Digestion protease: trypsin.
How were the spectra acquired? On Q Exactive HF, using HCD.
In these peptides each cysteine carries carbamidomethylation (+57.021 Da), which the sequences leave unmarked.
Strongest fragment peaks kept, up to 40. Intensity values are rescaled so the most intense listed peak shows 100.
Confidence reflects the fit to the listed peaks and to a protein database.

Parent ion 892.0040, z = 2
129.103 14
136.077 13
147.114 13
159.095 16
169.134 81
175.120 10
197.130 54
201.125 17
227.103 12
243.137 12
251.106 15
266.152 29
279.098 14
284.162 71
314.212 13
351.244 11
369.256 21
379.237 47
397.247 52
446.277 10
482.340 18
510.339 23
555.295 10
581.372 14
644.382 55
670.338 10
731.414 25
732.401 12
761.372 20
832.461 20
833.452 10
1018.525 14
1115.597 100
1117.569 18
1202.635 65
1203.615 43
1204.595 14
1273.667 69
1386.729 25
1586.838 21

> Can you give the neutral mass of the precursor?
Mass (neutral) 1781.993 Da, computed as (m/z − 1.00728) × 2.

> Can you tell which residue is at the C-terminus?
K (lysine).

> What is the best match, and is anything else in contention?
PVSLLASPWTSPTWLK (0.99)

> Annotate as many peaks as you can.
129.103 [y1-H2O]; 147.114 [y1]; 159.095 [immonium W]; 169.134 [a2]; 197.130 [b2]; 201.125 [int. SL]; 266.152 [b3-H2O]; 284.162 [b3]; 314.212 [int. SLL]; 379.237 [b4-H2O]; 397.247 [b4]; 446.277 [y3]; 581.372 [b6]; 644.382 [y5]; 731.414 [y6]; 832.461 [y7]; 1115.597 [y9]; 1202.635 [y10]; 1273.667 [y11]